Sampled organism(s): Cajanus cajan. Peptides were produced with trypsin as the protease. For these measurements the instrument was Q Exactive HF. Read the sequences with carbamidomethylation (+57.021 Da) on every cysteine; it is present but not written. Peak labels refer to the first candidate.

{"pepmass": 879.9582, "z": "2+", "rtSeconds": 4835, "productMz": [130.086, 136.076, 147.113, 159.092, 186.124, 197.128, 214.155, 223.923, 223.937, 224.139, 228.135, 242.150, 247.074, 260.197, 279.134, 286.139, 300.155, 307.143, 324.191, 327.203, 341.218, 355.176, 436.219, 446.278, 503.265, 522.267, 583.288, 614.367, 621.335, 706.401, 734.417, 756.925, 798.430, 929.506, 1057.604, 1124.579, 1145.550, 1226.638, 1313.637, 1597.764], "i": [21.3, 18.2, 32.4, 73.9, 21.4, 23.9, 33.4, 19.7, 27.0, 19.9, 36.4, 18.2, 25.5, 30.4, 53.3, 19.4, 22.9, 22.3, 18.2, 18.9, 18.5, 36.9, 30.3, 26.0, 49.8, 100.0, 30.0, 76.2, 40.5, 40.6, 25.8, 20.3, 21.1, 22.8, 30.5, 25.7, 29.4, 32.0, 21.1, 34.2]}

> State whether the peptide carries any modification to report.
No, none.

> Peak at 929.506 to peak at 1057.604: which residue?
gap=128.098; residue=lysine (K); residue mass=128.095

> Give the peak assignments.
147.113,y1
260.197,y2
446.278,y3
614.367,y5
929.506,y8
1057.604,y9
706.401,y13++
756.925,y14++
247.074,b2
1145.550,b11
1313.637,b13
130.086,y1-NH3
286.139,internal TPS
355.176,internal PAW
159.092,immonium W

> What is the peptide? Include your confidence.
{"MDTPSGIKDSIPAWIK": "near certain"}

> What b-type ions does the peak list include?
b2, b11 and b13.

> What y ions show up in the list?
y1, y2, y3, y5, y8, y9, y13 and y14.

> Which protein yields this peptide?
Glycoside hydrolase family 13 N-terminal domain-containing protein (KK1_010330, A0A151TVK3), residues 280 to 295.

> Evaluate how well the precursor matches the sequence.
Theoretical m/z 879.9584; mass error -0.2 ppm.